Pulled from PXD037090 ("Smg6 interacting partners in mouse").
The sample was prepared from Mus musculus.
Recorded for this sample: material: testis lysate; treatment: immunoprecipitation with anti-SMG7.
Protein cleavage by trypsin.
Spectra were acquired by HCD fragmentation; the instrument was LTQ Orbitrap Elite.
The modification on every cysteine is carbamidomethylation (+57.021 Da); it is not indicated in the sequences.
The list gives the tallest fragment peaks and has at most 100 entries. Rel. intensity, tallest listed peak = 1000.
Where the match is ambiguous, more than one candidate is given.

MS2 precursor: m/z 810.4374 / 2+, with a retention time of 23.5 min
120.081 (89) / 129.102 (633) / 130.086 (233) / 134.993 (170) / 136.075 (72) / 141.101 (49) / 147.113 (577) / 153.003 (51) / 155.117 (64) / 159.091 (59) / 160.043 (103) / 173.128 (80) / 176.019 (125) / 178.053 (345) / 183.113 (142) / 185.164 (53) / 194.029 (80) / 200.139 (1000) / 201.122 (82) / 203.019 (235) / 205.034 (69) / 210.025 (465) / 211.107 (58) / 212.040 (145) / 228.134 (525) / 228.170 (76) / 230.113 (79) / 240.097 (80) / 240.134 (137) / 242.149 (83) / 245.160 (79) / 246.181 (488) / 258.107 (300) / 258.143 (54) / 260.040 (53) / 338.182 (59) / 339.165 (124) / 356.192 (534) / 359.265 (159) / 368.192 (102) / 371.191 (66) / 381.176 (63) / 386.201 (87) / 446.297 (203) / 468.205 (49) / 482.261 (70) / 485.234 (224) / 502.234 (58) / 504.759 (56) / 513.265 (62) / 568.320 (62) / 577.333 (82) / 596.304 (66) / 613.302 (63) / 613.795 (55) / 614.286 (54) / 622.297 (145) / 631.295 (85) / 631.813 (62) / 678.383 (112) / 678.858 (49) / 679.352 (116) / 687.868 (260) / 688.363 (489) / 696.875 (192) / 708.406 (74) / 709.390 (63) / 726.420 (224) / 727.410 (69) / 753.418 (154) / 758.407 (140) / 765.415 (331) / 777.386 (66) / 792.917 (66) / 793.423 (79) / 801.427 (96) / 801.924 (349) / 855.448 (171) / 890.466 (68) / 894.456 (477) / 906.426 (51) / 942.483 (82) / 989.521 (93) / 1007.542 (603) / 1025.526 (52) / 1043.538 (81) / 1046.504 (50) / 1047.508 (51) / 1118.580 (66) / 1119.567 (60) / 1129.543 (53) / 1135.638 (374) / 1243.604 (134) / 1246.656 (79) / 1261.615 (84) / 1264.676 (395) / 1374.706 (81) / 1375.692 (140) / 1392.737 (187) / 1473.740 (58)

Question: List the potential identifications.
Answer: NLQEKLESTMSLVK, 0.99

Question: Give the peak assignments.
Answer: 129.102 y1-H2O+, 130.086 y1-NH3+, 147.113 y1+, 173.128 SL-CO internal, 183.113 SL-H2O internal, 200.139 a2+, 201.122 SL internal, 211.107 b2-NH3+, 228.134 b2+, 228.170 y2-H2O+, 230.113 QE-CO internal, 240.097 QE-H2O internal, 240.134 EK-H2O internal, 242.149 LQ internal, 246.181 y2+, 258.107 QE internal, 258.143 EK internal, 338.182 b3-H2O+, 339.165 b3-NH3+, 356.192 b3+, 359.265 y3+, 368.192 QEK-H2O internal, 371.191 LQE internal, 386.201 QEK internal, 446.297 y4+, 468.205 b4-NH3+, 485.234 b4+, 513.265 b9-H2O++, 568.320 y10++, 577.333 y5+, 596.304 b5-NH3+, 622.297 b11-H2O++, 678.383 y6+, 687.868 y12-H2O++, 688.363 y12-NH3++, 696.875 y12++, 708.406 b6-H2O+, 709.390 b6-NH3+, 726.420 b6+, 753.418 y13++, 765.415 y7+, 801.427 p-H2O++, 801.924 p-NH3++, 855.448 b7+, 894.456 y8+, 942.483 b8+, 989.521 y9-H2O+, 1007.542 y9+, 1025.526 b9-H2O+, 1043.538 b9+, 1135.638 y10+, 1243.604 b11-H2O+, 1246.656 y11-H2O+, 1261.615 b11+, 1264.676 y11+, 1374.706 b12+, 1375.692 y12-NH3+, 1392.737 y12+, 1473.740 b13+

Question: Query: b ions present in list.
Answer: b2, b3, b4, b6, b7, b8, b9, b11, b12 and b13.

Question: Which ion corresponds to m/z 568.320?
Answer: The signal at m/z 568.320 is annotated y10++: the last 10 residues (KLESTMSLVK), charge 2+.